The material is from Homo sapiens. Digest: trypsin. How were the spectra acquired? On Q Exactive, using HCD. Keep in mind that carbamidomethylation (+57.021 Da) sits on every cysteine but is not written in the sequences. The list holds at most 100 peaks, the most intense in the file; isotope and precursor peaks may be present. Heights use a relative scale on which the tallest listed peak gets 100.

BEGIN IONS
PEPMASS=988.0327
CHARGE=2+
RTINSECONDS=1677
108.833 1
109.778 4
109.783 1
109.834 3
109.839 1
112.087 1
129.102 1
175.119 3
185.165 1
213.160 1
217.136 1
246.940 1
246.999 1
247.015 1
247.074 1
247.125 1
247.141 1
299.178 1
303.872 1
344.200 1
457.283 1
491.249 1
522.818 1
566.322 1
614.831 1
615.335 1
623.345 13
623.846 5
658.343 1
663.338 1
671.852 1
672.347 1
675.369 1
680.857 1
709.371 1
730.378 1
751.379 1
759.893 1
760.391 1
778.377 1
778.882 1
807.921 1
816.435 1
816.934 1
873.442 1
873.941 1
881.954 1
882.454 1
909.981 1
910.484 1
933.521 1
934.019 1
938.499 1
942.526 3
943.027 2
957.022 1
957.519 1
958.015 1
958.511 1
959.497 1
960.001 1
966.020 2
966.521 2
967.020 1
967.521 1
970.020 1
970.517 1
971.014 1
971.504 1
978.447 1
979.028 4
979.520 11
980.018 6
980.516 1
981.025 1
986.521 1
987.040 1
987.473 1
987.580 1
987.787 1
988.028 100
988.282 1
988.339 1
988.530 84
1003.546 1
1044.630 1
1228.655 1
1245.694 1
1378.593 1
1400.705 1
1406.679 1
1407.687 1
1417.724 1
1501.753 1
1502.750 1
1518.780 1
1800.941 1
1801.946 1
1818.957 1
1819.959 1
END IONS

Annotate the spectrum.
175.12,y(1)
491.25,y(3)
675.37,y(5)
1003.55,y(9)
566.32,y(10)++
1245.69,y(11)
623.35,y(11)++
680.86,y(12)++
1417.72,y(13)
709.37,y(13)++
1518.78,y(14)
759.89,y(14)++
816.44,y(15)++
881.95,y(16)++
938.50,y(17)++
213.16,b(2)
344.20,b(3)
457.28,b(4)
730.38,b(7)
1800.94,b(17)
658.34,y(5)-NH3
1228.66,y(11)-NH3
614.83,y(11)-NH3++
671.85,y(12)-H2O++
1400.71,y(13)-NH3
1501.75,y(14)-NH3
751.38,y(14)-NH3++
807.92,y(15)-NH3++
873.44,y(16)-NH3++
185.17,a(2)
979.03,precursor-H2O++
979.52,precursor-NH3++
988.03,precursor++
112.09,Imm-R-NH3
615.34,y(11)-NH3++ isotope
623.85,y(11)++ isotope
760.39,y(14)++ isotope
816.93,y(15)++ isotope
873.94,y(16)-NH3++ isotope
882.45,y(16)++ isotope
980.02,precursor-NH3++ isotope
980.52,precursor-NH3++ 2nd isotope
981.03,precursor-NH3++ 3rd isotope
988.53,precursor++ isotope
1502.75,y(14)-NH3 isotope
1801.95,b(17) isotope

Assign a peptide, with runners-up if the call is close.
VIMITGDNKGTAVAICRR [very strong]